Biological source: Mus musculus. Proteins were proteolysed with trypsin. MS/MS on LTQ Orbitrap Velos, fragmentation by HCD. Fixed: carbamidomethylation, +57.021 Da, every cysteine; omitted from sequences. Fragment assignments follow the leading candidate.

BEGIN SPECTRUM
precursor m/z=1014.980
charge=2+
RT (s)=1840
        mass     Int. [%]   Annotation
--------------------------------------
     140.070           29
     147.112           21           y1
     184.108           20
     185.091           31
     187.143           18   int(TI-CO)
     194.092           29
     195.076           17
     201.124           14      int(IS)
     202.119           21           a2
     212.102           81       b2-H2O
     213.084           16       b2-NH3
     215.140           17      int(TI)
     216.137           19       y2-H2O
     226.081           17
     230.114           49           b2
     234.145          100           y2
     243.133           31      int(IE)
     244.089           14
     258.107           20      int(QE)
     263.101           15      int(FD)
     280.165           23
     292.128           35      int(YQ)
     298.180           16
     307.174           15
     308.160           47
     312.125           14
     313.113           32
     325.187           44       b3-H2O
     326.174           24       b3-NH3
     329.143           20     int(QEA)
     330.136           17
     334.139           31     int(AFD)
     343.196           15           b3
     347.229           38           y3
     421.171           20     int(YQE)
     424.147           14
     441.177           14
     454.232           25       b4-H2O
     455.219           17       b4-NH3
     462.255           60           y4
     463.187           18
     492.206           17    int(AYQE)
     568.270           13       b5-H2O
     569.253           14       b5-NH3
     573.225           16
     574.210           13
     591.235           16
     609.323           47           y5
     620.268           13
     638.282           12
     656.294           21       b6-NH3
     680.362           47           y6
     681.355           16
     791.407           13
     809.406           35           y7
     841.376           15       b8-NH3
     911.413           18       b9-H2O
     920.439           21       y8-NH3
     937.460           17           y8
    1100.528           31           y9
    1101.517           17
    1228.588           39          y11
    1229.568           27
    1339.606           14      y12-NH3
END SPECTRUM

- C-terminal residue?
  Lysine, K.

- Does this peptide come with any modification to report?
  Modifications to report: none.

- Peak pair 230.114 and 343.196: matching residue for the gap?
  A gap of 113.082 fits leucine or isoleucine (L/I), residue mass 113.084.

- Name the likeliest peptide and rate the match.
  QTIENSQGAYQEAFDISK - near certain

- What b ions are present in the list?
  b2 and b3.

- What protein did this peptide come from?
  14-3-3 protein theta (Ywhaq, P68254), residues 140 to 157.

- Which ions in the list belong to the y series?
  y1, y2, y3, y4, y5, y6, y7, y8, y9 and y11.